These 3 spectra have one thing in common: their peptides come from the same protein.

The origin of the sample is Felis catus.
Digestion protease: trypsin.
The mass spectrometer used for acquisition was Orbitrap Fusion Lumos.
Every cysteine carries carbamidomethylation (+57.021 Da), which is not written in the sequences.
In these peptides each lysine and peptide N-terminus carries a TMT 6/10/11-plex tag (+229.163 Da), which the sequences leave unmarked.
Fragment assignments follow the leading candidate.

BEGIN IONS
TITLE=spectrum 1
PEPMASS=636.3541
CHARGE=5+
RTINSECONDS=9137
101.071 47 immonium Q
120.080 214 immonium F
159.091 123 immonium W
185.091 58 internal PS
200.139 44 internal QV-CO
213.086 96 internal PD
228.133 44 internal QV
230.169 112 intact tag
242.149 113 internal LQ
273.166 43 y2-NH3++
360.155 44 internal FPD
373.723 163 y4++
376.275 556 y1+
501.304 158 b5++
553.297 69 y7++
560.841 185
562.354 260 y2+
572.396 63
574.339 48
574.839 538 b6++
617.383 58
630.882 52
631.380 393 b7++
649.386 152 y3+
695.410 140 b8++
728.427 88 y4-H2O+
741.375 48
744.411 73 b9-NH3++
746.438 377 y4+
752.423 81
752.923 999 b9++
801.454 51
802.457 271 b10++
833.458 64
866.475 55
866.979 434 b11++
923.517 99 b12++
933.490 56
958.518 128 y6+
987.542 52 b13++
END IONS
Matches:
* KEEVGFLQDVELQVFPDPSWK (confident, 99%)

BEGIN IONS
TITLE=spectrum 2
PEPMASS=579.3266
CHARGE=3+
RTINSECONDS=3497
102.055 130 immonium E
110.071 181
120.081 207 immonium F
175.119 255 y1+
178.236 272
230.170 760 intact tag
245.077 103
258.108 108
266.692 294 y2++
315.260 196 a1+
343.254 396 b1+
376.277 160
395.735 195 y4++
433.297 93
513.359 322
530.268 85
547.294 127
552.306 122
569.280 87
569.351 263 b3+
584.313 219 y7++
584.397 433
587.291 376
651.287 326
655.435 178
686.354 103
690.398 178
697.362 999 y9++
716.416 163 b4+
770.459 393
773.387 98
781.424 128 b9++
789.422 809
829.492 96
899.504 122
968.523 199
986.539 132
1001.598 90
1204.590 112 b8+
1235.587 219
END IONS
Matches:
* LPEFTEEEKR (confident, 99%)

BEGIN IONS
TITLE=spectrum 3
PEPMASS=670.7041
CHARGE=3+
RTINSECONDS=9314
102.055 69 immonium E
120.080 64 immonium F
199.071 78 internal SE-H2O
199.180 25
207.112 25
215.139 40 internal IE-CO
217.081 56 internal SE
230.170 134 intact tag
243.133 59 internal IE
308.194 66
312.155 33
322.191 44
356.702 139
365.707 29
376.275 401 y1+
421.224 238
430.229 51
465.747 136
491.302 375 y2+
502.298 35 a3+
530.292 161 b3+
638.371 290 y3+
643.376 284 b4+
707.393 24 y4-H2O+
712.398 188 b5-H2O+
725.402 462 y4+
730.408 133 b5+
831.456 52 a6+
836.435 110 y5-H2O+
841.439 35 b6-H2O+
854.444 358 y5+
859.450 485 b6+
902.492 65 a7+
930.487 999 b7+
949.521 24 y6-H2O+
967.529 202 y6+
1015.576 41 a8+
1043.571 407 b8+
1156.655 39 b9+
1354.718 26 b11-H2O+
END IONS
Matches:
* GGWLSEAIIESFDK (confident, 99%)

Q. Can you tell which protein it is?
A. Glucosylceramidase beta 3 (gene/pseudogene) (GBA3, A0ABI7ZG03).

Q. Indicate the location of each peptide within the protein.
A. GGWLSEAIIESFDK (131-144), LPEFTEEEKR (286-295), KEEVGFLQDVELQVFPDPSWK (321-341).

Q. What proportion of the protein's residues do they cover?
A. Out of 469 residues, 45; that is 10%.